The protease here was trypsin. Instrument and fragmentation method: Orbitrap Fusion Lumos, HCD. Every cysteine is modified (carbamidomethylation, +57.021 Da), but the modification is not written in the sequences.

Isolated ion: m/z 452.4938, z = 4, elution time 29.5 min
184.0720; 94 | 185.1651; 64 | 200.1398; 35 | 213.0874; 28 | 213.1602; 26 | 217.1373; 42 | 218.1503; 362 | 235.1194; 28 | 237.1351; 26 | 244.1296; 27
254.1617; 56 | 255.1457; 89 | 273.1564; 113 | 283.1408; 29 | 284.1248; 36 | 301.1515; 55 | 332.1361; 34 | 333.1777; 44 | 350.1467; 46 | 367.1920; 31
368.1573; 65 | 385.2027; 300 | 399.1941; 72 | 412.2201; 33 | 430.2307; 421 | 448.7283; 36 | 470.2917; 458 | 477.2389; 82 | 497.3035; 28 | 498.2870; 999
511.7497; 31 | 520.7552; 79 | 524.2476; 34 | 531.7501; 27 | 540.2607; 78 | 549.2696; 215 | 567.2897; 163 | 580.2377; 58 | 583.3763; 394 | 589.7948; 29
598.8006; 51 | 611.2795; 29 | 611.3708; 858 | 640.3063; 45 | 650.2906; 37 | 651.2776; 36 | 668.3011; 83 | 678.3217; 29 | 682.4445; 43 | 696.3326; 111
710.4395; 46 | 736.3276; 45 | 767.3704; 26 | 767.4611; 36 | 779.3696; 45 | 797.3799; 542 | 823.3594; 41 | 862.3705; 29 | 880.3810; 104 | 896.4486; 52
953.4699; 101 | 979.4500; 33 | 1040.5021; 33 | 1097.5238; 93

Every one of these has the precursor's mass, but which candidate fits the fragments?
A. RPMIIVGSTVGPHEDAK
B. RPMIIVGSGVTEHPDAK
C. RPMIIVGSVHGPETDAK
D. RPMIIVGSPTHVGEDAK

B. Tally of matched b and y ions: 16 for A, 22 for B, 15 for C and 15 for D.

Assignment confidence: 0.99
Annotation: {"185.1651": "IV-CO internal", "200.1398": "y2-H2O", "213.0874": "PD internal", "213.1602": "IV internal", "218.1503": "y2", "235.1194": "HP internal", "237.1351": "b2-NH3", "244.1296": "VGS internal", "254.1617": "b2", "284.1248": "PDA internal", "301.1515": "VGSG internal", "333.1777": "y3", "350.1467": "HPD internal", "367.1920": "b3-H2O", "368.1573": "TEH internal", "385.2027": "b3", "399.1941": "y7++", "412.2201": "y4-H2O", "430.2307": "y4", "448.7283": "y8++", "470.2917": "a4", "477.2389": "y9++", "498.2870": "b4", "511.7497": "y10-H2O++", "520.7552": "y10++", "540.2607": "y11-H2O++", "549.2696": "y11++", "567.2897": "y5", "583.3763": "a5", "589.7948": "y12-H2O++", "598.8006": "y12++", "611.3708": "b5", "678.3217": "y6-H2O", "682.4445": "a6", "696.3326": "y6", "710.4395": "b6", "767.4611": "b7", "779.3696": "y7-H2O", "797.3799": "y7", "896.4486": "y8", "953.4699": "y9", "1040.5021": "y10", "1097.5238": "y11"}